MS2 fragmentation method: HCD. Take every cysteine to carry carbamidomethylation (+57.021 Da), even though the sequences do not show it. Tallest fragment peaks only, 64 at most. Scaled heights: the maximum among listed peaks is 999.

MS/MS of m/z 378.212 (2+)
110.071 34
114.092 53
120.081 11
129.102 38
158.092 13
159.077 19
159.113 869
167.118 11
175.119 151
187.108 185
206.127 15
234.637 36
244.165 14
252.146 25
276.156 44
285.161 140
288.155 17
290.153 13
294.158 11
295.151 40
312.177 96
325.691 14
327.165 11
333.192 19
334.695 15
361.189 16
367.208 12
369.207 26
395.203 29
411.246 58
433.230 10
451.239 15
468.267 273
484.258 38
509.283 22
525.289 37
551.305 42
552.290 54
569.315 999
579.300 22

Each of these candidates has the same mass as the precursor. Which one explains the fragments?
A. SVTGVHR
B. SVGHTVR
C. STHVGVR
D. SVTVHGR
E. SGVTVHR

A
b and y ions matched in the spectrum: 10 for A, 5 for B, 2 for C, 8 for D and 4 for E.

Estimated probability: 0.99
What each peak is: 569.315 is y5, 159.113 is a2, 468.267 is y4, 187.108 is b2, 175.119 is y1, 285.161 is y5^2, 312.177 is y2, 411.246 is y3, 552.290 is y5-NH3, 276.156 is y5-H2O^2, 551.305 is y5-H2O, 295.151 is y2-NH3, 234.637 is y4^2, 110.071 is immonium H, 395.203 is int TGVH, 369.207 is prec-H2O^2, 159.077 is int TG, 288.155 is b3, 451.239 is y4-NH3, 334.695 is y6^2, 325.691 is y6-H2O^2, 158.092 is y1-NH3, 327.165 is b4-H2O, 294.158 is int GVH